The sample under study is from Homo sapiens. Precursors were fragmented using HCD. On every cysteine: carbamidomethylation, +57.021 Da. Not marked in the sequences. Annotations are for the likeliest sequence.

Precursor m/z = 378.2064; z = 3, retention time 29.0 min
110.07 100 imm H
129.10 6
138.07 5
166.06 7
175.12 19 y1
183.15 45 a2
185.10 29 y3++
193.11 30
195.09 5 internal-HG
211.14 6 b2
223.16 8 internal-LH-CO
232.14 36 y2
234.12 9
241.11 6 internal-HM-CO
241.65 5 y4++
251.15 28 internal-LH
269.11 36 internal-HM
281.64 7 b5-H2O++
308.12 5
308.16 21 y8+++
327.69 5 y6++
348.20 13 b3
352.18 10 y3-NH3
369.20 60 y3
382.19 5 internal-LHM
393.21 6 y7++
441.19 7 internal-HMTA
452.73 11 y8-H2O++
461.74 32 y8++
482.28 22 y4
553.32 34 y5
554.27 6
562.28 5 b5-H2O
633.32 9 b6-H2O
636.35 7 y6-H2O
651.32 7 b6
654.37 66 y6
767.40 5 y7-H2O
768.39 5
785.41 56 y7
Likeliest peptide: PLHMTALHGR - 99%
Modified residues: none | Chemical formula: C49H81N17O12S | Monoisotopic mass: 1131.5971 Da | Intensity explained: 91% | Source protein: Serine/threonine-protein phosphatase 6 regulatory ankyrin repeat subunit A (ANKRD28, O15084) | Protein positions: 309-318 | Protein's organism: Homo sapiens | Order not fixed by the main ion series: P1-L2